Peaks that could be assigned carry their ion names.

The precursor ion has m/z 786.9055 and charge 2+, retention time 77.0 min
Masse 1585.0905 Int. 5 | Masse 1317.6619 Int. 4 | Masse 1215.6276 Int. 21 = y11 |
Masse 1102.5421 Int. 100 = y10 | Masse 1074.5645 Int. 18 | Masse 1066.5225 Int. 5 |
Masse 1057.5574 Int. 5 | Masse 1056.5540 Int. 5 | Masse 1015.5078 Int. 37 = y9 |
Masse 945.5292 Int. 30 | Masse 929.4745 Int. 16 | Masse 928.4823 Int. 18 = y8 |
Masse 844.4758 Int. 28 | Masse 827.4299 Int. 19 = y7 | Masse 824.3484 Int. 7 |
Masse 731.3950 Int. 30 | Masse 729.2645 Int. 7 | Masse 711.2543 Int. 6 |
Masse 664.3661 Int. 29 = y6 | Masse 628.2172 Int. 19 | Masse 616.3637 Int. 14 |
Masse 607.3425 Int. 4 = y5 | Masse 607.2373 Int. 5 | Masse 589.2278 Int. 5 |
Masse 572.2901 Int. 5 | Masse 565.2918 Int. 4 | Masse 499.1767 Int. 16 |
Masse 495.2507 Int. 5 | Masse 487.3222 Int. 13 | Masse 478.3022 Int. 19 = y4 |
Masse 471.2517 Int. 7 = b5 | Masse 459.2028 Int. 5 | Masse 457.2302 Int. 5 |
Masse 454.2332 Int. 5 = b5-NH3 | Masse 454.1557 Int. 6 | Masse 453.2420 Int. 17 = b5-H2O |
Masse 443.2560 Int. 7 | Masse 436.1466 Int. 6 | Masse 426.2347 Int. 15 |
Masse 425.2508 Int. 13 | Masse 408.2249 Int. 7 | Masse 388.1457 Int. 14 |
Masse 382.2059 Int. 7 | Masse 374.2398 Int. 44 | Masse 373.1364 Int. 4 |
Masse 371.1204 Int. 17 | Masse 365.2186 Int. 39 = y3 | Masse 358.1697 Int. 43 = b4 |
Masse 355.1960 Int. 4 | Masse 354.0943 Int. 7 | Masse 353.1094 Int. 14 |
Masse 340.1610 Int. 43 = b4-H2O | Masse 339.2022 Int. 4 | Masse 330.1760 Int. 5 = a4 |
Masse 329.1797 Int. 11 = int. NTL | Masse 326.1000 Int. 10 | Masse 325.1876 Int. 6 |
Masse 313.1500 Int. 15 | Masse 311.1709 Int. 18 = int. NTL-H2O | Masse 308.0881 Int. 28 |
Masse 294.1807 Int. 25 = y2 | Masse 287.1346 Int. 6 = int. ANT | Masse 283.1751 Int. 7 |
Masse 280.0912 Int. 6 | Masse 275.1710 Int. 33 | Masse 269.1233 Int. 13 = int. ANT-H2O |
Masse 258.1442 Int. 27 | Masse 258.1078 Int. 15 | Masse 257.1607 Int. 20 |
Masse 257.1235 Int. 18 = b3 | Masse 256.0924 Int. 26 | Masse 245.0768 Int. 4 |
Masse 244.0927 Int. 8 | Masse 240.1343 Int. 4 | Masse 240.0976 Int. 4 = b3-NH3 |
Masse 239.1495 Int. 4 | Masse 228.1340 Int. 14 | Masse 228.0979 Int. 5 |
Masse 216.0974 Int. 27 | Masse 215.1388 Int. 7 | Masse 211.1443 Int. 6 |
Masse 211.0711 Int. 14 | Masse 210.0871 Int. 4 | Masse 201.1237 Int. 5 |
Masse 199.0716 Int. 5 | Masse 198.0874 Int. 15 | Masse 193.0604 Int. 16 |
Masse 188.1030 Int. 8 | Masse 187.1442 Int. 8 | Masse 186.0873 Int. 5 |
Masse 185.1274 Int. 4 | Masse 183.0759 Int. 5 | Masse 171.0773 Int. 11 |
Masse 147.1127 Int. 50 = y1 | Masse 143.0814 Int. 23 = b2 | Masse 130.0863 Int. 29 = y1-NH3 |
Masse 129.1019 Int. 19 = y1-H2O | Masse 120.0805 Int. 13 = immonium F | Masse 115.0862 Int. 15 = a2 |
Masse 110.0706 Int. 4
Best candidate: AANTLSSTYGEIAFK (0.90)
Mods: none | Elemental formula: C70H109N17O24 | Monoisotopic mass: 1571.7831 Da | Precursor error: +8.5 ppm | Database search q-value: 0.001 | Precursor neutral mass: 1571.796 Da | Order not shown by the fragments: none

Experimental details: Conditions of this sample: organism: Helicobacter pylori. The proteins had been digested by trypsin.